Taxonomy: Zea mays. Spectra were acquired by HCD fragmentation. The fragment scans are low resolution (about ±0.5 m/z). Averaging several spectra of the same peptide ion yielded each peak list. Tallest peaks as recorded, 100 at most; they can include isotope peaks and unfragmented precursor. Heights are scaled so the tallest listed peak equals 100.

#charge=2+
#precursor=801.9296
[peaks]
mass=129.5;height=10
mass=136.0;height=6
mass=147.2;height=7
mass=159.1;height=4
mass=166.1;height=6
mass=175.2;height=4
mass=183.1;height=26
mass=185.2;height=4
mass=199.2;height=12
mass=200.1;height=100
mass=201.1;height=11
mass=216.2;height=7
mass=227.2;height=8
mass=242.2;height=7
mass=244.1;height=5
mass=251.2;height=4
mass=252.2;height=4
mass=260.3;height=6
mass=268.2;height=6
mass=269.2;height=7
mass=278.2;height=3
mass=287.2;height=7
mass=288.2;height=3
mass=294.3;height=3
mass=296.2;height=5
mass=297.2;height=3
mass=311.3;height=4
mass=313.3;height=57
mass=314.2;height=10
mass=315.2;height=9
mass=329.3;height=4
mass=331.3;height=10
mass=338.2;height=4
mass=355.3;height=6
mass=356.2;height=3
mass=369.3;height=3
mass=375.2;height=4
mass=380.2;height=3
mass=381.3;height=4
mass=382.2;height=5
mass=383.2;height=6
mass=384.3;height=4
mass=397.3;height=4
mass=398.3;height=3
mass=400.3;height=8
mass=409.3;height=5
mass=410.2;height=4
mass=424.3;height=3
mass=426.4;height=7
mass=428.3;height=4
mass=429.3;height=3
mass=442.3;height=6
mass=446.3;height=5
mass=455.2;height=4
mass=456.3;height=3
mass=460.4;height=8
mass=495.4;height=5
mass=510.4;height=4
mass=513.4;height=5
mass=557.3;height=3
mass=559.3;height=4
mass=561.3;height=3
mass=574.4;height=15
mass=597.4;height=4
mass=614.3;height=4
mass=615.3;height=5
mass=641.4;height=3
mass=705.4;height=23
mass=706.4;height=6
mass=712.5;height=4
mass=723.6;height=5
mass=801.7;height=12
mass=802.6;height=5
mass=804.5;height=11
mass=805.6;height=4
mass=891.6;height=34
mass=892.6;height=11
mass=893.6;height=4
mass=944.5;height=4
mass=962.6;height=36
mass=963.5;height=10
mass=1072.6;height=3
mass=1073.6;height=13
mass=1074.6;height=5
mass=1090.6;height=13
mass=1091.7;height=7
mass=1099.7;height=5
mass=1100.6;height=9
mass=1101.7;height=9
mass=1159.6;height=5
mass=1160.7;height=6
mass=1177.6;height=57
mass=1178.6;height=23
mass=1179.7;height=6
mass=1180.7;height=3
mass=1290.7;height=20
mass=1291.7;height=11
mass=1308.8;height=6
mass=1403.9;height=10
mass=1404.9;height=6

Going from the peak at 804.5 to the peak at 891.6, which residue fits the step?
The peaks are 87.1 apart, matching serine (S) with residue mass 87.0.

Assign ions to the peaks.
147.2	y1
183.1	b2-17
200.1	b2
260.3	y2
296.2	b3-17
313.3	b3
331.3	y3
409.3	b4-17
426.4	b4
442.3	y4-18
446.3	y8(2+)
460.4	y4
495.4	b5-18
513.4	b5
557.3	y5-17
574.4	y5
641.4	b6
705.4	y6
706.4	y6+i
712.5	b7
804.5	y7
805.6	y7+i
891.6	y8
892.6	y8+i
944.5	y9-18
962.6	y9
963.5	y9+i
1072.6	y10-18
1073.6	y10-17
1074.6	y10-17+i
1090.6	y10
1091.7	y10+i
1159.6	y11-18
1160.7	y11-17
1177.6	y11
1178.6	y11+i
1290.7	y12
1291.7	y12+i
1403.9	y13
1404.9	y13+i

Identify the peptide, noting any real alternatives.
AQLLSQASVMNEALK
Confidence: firm, 99%